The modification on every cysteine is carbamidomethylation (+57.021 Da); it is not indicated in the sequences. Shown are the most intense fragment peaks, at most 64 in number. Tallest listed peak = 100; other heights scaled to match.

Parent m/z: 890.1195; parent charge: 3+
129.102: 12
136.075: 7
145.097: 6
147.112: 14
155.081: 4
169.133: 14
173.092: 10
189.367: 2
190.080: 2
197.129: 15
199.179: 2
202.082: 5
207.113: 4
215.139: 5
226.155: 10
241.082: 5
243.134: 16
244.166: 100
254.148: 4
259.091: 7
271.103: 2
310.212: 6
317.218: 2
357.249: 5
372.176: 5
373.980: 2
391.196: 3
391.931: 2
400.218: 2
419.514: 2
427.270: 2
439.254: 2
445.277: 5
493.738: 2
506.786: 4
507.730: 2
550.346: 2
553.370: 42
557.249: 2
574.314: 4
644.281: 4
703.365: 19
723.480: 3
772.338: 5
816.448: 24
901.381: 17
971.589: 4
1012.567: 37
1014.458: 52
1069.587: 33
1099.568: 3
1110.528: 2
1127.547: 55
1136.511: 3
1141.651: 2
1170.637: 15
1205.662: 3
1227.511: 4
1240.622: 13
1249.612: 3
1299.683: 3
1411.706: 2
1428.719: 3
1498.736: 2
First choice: AYNSAHQELIIEETGPVIEEQGIK
Estimated confidence: almost certain
PTMs: none; Calculated monoisotopic mass: 2667.3392 Da; Precursor mass error: -0.9 ppm; Share of listed intensity explained: 66%; Cleavages seen: 16 of 23; Observed mass: 2667.337 Da
Assigned peaks: b10 = 1127.547, b9 = 1014.458, y9 = 1012.567, y10 = 1069.587, y7 = 816.448, y6 = 703.365, b8 = 901.381, EL internal = 243.134, y11 = 1170.637, PV internal = 197.129, y1 = 147.112, PV-CO internal = 169.133, b11 = 1240.622, y1-H2O = 129.102, Imm-Y = 136.075, EE internal = 259.091, PVI internal = 310.212, NS internal = 202.082, EL-CO internal = 215.139, EE-H2O internal = 241.082, y4 = 445.277, b7 = 772.338, IEE internal = 372.176, GP internal = 155.081, y9^2 = 506.786, a2 = 207.113, y5 = 574.314, b6 = 644.281, GPV internal = 254.148, y12 = 1299.683, y13 = 1428.719, y7-NH3^2 = 400.218, b10-NH3 = 1110.528, y3 = 317.218, y13-NH3 = 1411.706, b9^2 = 507.730, PVIE internal = 439.254

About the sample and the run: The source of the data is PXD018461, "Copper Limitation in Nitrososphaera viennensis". This sample is of Nitrososphaera viennensis EN76 origin. Sample details: strain: EN76; material: cells; treatment: copper limitation (TETA chelator); time: 13 days; extract: TRIzol protein extract. Digestion protease: trypsin. The instrument used was Q Exactive Plus. Charge deconvolution was applied to those fragments whose charge was readable.